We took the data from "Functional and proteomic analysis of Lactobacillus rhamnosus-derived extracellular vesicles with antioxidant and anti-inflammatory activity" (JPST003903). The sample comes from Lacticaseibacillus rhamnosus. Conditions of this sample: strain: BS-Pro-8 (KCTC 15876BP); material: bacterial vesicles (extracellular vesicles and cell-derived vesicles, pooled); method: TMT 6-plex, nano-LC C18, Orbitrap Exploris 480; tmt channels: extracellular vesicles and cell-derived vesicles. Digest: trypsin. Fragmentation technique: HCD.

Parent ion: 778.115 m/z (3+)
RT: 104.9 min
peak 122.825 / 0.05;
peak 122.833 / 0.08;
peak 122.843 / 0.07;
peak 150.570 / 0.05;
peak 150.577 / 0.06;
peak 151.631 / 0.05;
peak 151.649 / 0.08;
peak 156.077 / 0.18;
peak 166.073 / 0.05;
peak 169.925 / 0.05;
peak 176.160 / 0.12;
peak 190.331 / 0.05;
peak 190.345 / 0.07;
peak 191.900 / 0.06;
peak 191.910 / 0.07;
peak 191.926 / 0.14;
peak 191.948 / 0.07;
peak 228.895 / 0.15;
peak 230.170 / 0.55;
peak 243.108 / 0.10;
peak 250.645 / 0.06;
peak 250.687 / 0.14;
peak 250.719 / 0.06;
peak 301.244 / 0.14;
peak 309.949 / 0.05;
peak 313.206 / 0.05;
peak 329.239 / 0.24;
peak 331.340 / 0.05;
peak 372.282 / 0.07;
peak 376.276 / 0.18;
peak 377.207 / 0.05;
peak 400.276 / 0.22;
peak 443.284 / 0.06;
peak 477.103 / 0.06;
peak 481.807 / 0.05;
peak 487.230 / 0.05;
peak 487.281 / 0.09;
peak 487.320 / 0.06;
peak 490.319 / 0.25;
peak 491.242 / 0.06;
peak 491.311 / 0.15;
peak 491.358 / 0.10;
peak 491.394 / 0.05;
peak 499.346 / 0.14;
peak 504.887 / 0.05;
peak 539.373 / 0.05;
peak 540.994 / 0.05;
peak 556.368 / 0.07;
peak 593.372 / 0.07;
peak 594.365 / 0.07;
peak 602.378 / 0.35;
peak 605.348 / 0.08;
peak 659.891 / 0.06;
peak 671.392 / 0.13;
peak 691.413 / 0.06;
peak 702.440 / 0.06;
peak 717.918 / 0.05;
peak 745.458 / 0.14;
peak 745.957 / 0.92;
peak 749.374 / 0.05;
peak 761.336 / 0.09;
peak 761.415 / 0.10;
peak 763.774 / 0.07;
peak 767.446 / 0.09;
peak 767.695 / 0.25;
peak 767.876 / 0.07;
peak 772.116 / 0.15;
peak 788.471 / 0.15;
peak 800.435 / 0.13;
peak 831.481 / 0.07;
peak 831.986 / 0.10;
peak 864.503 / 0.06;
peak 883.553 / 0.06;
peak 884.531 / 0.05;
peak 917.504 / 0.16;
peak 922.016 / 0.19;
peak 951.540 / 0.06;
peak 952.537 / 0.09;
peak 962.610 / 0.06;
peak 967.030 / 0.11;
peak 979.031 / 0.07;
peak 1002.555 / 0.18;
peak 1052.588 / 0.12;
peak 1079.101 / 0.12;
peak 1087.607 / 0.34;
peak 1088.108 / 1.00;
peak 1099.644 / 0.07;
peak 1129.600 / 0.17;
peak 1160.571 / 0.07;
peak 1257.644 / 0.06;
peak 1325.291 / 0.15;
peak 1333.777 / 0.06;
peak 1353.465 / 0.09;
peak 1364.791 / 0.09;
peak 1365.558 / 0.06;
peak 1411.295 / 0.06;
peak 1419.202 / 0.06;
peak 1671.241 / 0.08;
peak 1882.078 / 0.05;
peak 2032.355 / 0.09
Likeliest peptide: [TMT6plex]-VAVGDELTDQLK[TMT6plex]DNK[TMT6plex]
How sure: near certain, 99%
Elemental formula: C93[13C]12H177N22[15N]3O33
Calculated mass: 2331.3254 Da
Intensity explained: 35%
Cleavages seen: 13 of 14
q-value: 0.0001
Identified fragments: intact tag 230.170 | y6^2 602.378 | y2 490.319 | b1 329.239 | b2 400.276 | b13^2 922.016 | y1 376.276 | y14^2 1002.555 | b9 1129.600 | y12^2 917.504 | precursor-18^3 772.116 | a1 301.244 | b3 499.346 | b6 800.435 | b5 671.392 | y13^2 967.030 | y10^2+i 831.986 | y3 605.348 | a2 372.282 | y6-18^2 593.372 | b4 556.368 | b14^2 979.031 | y10^2 831.481 | b12^2 864.503 | b10 1257.644 | y4 962.610 | y7^2 659.891 | y4^2 481.807